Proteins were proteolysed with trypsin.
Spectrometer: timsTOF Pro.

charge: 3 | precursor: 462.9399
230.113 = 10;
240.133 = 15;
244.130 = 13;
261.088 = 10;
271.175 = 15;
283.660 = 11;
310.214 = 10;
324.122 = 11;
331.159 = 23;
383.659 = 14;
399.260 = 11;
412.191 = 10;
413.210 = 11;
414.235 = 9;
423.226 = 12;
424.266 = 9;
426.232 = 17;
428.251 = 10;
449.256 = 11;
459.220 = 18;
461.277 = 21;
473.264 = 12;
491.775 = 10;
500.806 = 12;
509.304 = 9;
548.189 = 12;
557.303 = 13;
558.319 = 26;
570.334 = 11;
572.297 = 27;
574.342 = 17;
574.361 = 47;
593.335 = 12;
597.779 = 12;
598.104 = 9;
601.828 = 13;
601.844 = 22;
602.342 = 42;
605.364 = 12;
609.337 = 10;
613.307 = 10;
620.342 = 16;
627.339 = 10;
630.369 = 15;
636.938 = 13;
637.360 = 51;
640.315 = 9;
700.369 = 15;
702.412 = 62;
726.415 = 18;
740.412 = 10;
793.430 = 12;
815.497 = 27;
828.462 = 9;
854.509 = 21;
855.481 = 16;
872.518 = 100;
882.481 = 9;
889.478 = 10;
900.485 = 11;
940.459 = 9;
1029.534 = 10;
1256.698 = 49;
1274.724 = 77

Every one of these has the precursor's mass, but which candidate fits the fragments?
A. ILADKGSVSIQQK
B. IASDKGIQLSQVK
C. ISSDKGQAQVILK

Answer: B
The counts of b and y ions that match are 3 for A, 10 for B and 1 for C.

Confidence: 99%
Fragment matches:
| m/z | ion |
|---|---|
| 872.52 | y8 |
| 702.41 | y6 |
| 637.36 | y12²⁺ |
| 1256.70 | y12-NH3 |
| 574.36 | y5 |
| 572.30 | b6 |
| 815.50 | y7 |
| 558.32 | y10²⁺ |
| 331.16 | internal SDK |
| 601.84 | y11²⁺ |
| 461.28 | y4 |
| 854.51 | y8-H2O |
| 855.48 | y8-NH3 |
| 244.13 | internal DK |
| 500.81 | y9²⁺ |
| 593.34 | y11-NH3²⁺ |
| 428.25 | y8-NH3²⁺ |
| 414.24 | internal DKGI |